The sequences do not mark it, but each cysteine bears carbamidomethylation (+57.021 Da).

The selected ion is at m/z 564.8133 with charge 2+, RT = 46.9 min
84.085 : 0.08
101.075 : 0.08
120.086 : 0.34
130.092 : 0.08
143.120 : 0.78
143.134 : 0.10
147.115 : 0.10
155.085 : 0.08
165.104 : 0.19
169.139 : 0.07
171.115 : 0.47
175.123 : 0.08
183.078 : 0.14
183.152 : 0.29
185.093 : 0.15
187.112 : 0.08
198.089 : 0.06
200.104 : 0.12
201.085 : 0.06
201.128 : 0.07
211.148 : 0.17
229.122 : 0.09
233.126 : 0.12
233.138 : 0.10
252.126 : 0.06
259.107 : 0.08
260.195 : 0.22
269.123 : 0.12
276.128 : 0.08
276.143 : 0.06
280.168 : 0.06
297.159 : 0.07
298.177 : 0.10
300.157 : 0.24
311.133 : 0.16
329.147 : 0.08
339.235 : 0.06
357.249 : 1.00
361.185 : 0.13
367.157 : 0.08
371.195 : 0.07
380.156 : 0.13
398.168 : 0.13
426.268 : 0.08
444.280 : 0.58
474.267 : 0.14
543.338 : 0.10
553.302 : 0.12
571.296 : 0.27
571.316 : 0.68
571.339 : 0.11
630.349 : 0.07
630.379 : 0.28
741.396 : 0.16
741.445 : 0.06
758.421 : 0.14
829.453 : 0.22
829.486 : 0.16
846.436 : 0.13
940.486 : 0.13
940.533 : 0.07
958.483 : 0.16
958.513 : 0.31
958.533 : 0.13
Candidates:
  AVEAQSVSPLK [0.99]
Modified residues: none | Precursor mass error: -5.8 ppm | Backbone bonds with an ion: 8 of 10 | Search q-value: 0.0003 | Observed mass: 1127.612 Da | Order not shown by the fragments: A1-V2, S6-V7
Peak annotations:
a2	143.120
y1	147.115
b2	171.115
y2	260.195
internal SPL-H2O	280.168
internal SPL	298.177
b3	300.157
internal EAQ-H2O	311.133
internal EAQ	329.147
y3	357.249
b4	371.195
y4-H2O	426.268
y4	444.280
y6	630.379
y8	829.486
y9	958.513

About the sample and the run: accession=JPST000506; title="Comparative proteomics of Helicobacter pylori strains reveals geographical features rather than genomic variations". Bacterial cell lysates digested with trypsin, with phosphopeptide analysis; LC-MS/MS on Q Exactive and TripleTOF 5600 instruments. Conditions of this sample: organism: Helicobacter pylori. Protein cleavage by trypsin.